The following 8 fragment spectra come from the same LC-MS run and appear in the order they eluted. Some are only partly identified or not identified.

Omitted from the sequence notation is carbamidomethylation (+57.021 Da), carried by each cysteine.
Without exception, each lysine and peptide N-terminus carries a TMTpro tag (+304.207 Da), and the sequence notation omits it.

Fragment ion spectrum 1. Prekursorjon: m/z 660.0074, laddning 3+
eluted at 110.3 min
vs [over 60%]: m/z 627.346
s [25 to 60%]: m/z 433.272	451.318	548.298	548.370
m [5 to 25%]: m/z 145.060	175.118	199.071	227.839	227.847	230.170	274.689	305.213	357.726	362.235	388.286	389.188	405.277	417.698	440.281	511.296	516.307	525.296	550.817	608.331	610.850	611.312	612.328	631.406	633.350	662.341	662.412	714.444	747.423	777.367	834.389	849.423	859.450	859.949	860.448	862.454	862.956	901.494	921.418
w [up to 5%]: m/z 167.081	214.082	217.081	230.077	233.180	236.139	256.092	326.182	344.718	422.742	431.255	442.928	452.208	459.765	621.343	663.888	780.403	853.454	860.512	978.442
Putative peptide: SVSSDS[Phospho]LGPPRPAPAR
Match confidence: fairly high
Elemental formula: C75[13C]7H138N23[15N]2O29P | Calculated mass: 1977.0005 Da | Precursor mass error: -0.1 ppm | Protein: Calmodulin-regulated spectrin-associated protein 3 (CAMSAP3, Q9P1Y5) | Location: 429-444
Annotation:
y1: 175.12
y5: 511.30
y8²⁺: 431.26
y9²⁺: 459.77
y10²⁺: 516.31
b5: 780.40
y3-NH3: 326.18
y7-NH3: 747.42
y8-NH3²⁺: 422.74
y9-NH3: 901.49
y11-H3PO4²⁺: 550.82
y12-H3PO4²⁺: 608.33
b6-H3PO4: 849.42
b15-H3PO4²⁺: 853.45
precursor-H3PO4³⁺: 627.35
whole tag: 305.21

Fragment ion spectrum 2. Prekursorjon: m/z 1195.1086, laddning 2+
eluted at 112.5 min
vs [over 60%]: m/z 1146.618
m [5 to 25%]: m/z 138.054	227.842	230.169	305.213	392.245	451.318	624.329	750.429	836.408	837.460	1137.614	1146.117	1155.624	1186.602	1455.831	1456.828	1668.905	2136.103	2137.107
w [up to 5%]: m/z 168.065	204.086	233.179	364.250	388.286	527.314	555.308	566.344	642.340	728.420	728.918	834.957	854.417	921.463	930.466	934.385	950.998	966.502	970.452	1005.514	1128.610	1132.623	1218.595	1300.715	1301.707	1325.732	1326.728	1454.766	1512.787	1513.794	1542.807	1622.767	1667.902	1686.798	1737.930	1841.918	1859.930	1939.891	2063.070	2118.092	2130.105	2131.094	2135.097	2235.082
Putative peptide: SYS[Phospho]PDGKESPSDK
Match confidence: high
Elemental formula: C82[13C]21H165N18[15N]6O37P | Calculated mass: 2388.2032 Da | Precursor mass error: -0.2 ppm | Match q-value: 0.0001 | Protein: Matrin-3 (MATR3, P43243) | Location: 596-608
Annotation:
y1: 451.32
y2: 566.34
y4: 750.43
y5: 837.46
y6: 966.50
y8: 1455.83
y8²⁺: 728.42
y10: 1667.90
b1: 392.25
b2: 555.31
b5: 934.39
b3-H3PO4: 624.33
b5-H3PO4: 836.41
b7-H3PO4: 1325.73
b8-H3PO4: 1454.77
b9-NH3: 1622.77
a1: 364.25
a2: 527.31
precursor-H3PO4²⁺: 1146.12
whole tag: 305.21
y8²⁺+i: 728.92
b7-H3PO4+i: 1326.73
y8+i: 1456.83

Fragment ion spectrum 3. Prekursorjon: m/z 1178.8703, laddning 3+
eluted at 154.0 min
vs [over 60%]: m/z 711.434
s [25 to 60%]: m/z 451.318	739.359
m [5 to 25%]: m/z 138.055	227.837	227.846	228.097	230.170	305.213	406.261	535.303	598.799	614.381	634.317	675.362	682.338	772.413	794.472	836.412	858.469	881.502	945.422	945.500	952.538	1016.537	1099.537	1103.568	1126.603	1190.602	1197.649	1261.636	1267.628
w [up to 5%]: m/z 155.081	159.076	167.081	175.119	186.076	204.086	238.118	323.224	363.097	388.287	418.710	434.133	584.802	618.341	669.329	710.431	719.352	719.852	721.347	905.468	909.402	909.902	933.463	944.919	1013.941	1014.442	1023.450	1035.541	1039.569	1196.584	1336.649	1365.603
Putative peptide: TEM[Oxidation]GPPPS[Phospho]PASTCSDASSIASSASM[Oxidation]PYK
Match confidence: high
Elemental formula: C132[13C]14H235N32[15N]4O56PS3 | Calculated mass: 3533.5899 Da | Precursor mass error: -0.2 ppm | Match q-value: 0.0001 | Protein: E3 ubiquitin-protein ligase UBR5 (UBR5, O95071) | Location: 605-632
Annotation:
y1: 451.32
y2: 614.38
y3: 711.43
y4: 858.47
y5: 945.50
y6: 1016.54
y7: 1103.57
y8: 1190.60
y9: 1261.64
b1: 406.26
b2: 535.30
b3: 682.34
b4: 739.36
b5: 836.41
b6: 933.46
b10: 1365.60
y4-CH4SO: 794.47
y5-CH4SO: 881.50
y6-CH4SO: 952.54
y7-CH4SO: 1039.57
y8-CH4SO: 1126.60
b3-CH4SO: 618.34
b4-CH4SO: 675.36
b4-H2O: 721.35
b5-CH4SO: 772.41
b8-H3PO4: 1099.54
b9-H3PO4: 1196.58
b10-H3PO4: 1267.63
a6: 905.47
int GP: 155.08
int AS: 159.08
int CSD: 363.10
int CSDA: 434.13
whole tag: 305.21

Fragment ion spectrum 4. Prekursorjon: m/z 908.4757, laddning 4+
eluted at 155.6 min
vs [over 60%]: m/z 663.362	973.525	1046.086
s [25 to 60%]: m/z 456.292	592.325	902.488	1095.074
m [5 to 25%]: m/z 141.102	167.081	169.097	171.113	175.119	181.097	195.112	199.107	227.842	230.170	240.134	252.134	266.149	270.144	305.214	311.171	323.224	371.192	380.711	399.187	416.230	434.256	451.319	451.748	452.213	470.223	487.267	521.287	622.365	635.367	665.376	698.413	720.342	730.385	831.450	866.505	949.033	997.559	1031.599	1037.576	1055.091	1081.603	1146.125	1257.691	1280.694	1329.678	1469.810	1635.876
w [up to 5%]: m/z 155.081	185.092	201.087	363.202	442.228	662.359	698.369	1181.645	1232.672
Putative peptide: ESAAPAAAPTAEAPPPSVVTRPEPQALPS[Phospho]PAIR
Match confidence: high
Elemental formula: C151[13C]7H258N41[15N]2O52P | Calculated mass: 3629.8779 Da | Precursor mass error: -1.2 ppm | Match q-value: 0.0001 | Protein: Probable ATP-dependent RNA helicase DDX17 (DDX17, Q92841) | Location: 36-68
Annotation:
y1: 175.12
y4: 456.29
y6: 720.34
y20²⁺: 1095.07
y20³⁺: 730.39
y25²⁺: 1329.68
b1: 434.26
b2: 521.29
b3: 592.33
b4: 663.36
b6: 831.45
b7: 902.49
b8: 973.53
y6-H3PO4: 622.37
y10-H3PO4: 1031.60
y12-H3PO4: 1257.69
y18-H3PO4²⁺: 949.03
y19-H3PO4²⁺: 997.56
y20-H3PO4²⁺: 1046.09
y21-H3PO4²⁺: 1081.60
y22-H3PO4²⁺: 1146.13
y23-H3PO4²⁺: 1181.65
y25-H3PO4²⁺: 1280.69
a4: 635.37
int AP-CO: 141.10
int PS-H2O: 167.08
int AP: 169.10
int PT-CO: 171.11
int PT-H2O: 181.10
int PS: 185.09
int PP: 195.11
int PT: 199.11
int AE: 201.09
int AAP: 240.13
int APT-H2O: 252.13
int APP: 266.15
int APT: 270.14
int AAPA: 311.17
int APPP: 363.20
int PTAE: 399.19
int PEPQ: 452.21
int PTAEA: 470.22
whole tag: 305.21

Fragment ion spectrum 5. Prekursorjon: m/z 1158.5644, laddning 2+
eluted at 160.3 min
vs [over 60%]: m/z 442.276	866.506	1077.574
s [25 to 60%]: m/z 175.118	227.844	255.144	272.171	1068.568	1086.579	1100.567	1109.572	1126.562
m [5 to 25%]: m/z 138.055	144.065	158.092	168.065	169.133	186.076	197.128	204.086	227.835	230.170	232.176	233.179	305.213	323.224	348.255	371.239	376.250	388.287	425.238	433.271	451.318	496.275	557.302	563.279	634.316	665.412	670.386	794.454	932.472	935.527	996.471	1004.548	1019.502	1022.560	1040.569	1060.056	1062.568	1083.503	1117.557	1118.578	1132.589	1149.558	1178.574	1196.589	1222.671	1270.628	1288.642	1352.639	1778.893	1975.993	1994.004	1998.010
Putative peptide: AGM[Oxidation]SSNQSISS[Phospho]PVLDAVPR
Match confidence: fairly high
Elemental formula: C87[13C]7H160N25[15N]2O36PS | Calculated mass: 2315.1153 Da | Precursor mass error: -0.5 ppm | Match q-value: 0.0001 | Protein: Serine/arginine repetitive matrix protein 2 (SRRM2, Q9UQ35) | Location: 1394-1412
Annotation:
y1: 175.12
y2: 272.17
y3: 371.24
y4: 442.28
y5: 557.30
y6: 670.39
y8: 866.51
b1: 376.25
b2: 433.27
b7: 996.47
b8: 1083.50
b9: 1196.59
y1-NH3: 158.09
y2-NH3: 255.14
y9-H3PO4: 935.53
y10-H3PO4: 1022.56
y12-H3PO4: 1222.67
b7-CH4SO: 932.47
b8-CH4SO: 1019.50
b9-CH4SO: 1132.59
b9-H2O: 1178.57
b11-H3PO4: 1352.64
a1: 348.26
precursor-H3PO4²⁺: 1109.57
precursor-CH4SO²⁺: 1126.56
precursor-H2O²⁺: 1149.56
int PV-CO: 169.13
int PV: 197.13
int PVLD: 425.24
int PVLDA: 496.28
whole tag: 305.21

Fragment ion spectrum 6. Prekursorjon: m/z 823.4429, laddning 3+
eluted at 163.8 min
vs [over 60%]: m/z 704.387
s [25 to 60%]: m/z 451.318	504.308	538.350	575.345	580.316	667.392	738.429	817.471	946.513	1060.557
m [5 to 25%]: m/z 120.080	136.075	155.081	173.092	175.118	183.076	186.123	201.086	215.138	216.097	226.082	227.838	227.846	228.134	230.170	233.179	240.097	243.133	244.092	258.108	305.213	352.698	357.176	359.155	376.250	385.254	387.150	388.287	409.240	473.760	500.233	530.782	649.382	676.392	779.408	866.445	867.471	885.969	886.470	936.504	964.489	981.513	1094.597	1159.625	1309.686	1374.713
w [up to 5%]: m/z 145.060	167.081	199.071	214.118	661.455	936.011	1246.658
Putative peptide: AQAELENVSGALNEAESK
Match confidence: high
Elemental formula: C92[13C]14H176N24[15N]4O38 | Calculated mass: 2467.3051 Da | Precursor mass error: +0.7 ppm | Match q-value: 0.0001 | Protein: Myosin-14 (MYH14, Q7Z406) | Location: 1302-1319
Annotation:
y1: 451.32
y2: 538.35
y3: 667.39
y4: 738.43
y5: 867.47
y6: 981.51
y7: 1094.60
y10: 1309.69
b1: 376.25
b2: 504.31
b3: 575.35
b4: 704.39
b5: 817.47
b6: 946.51
b7: 1060.56
b8: 1159.63
b9: 1246.66
b11: 1374.71
y3-H2O: 649.38
y6-NH3: 964.49
a4: 676.39
int SG: 145.06
int AE-CO: 173.09
int AE-H2O: 183.08
int NV-CO: 186.12
int AE: 201.09
int NV: 214.12
int EL-CO: 215.14
int SGA: 216.10
int EN-H2O: 226.08
int LN: 228.13
int EL: 243.13
int EN: 244.09
int LEN: 357.18
whole tag: 305.21

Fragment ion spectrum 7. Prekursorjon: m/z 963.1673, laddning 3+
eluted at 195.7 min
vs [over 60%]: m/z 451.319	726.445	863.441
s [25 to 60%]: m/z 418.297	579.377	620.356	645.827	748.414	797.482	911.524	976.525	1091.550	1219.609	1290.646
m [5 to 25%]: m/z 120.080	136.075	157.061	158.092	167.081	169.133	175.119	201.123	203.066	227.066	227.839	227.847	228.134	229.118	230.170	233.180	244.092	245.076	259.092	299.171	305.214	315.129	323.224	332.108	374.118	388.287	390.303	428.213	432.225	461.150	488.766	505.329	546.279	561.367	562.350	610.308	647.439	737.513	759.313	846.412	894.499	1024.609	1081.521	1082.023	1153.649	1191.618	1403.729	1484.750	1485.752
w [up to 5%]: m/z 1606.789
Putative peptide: LSDQDLDQALSDEELNAFQK
Match confidence: high
Elemental formula: C112[13C]14H201N27[15N]4O45 | Calculated mass: 2886.4744 Da | Precursor mass error: +2.0 ppm | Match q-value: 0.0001 | Protein: Mitochondrial Rho GTPase 2 (RHOT2, Q8IXI1) | Location: 195-214
Annotation:
y1: 451.32
y2: 579.38
y3: 726.45
y4: 797.48
y5: 911.52
y6: 1024.61
y7: 1153.65
y10: 1484.75
b1: 418.30
b2: 505.33
b3: 620.36
b4: 748.41
b5: 863.44
b6: 976.53
b7: 1091.55
b8: 1219.61
b9: 1290.65
b10: 1403.73
y2-H2O: 561.37
y2-NH3: 562.35
y5-NH3: 894.50
b5-NH3: 846.41
a1: 390.30
a8: 1191.62
int LS: 201.12
int SD: 203.07
int DE-H2O: 227.07
int LN: 228.13
int DL: 229.12
int DQ: 244.09
int DE: 245.08
int EE: 259.09
int LNA: 299.17
int DQA: 315.13
int SDE: 332.11
int DEE: 374.12
int LDQA: 428.21
int SDEE: 461.15
Imm-F: 120.08
whole tag: 305.21
y10+i: 1485.75

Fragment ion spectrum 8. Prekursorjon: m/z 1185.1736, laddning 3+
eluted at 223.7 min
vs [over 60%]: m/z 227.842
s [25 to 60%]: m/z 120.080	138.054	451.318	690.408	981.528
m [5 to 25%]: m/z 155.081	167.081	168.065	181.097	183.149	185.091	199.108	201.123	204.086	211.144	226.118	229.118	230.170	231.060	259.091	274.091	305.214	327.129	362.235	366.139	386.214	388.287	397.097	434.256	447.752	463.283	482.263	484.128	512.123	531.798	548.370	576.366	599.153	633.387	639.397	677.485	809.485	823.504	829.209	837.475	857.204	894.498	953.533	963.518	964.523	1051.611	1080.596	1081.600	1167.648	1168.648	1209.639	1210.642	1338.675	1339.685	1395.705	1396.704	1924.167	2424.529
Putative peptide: GTLGGFGSVEEGPLSTGSS[Phospho]FILSS[Phospho]DDDDDDI
Match confidence: very low
Alternative assignments: GTLGGFGSVEEGPLSTGSS[Phospho]FILS[Phospho]SDDDDDDI - very low; GTLGGFGSVEEGPLS[Phospho]TGSSFILSS[Phospho]DDDDDDI - very low; GTLGGFGSVEEGPLS[Phospho]TGSSFILS[Phospho]SDDDDDDI - very low
The peaks do not settle the modification site.
Annotation for the leading candidate:
b1: 362.24
b2: 463.28
b3: 576.37
b4: 633.39
b5: 690.41
b6: 837.48
b7: 894.50
b8: 981.53
b9: 1080.60
b10: 1209.64
b11: 1338.68
b12: 1395.71
y2-H2O: 229.12
b8-H2O: 963.52
a3: 548.37
a6: 809.49
a8: 953.53
Imm-F: 120.08
whole tag: 305.21
b8-H2O+i: 964.52
b9+i: 1081.60
b10+i: 1210.64
b12+i: 1396.70

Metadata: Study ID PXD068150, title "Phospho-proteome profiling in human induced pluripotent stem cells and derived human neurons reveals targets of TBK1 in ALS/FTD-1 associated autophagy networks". Sampled organism(s): Homo sapiens. Sample conditions: method: TMTpro 18-plex, Orbitrap HCD MS2. Digestion: trypsin. Peptides were fragmented with HCD.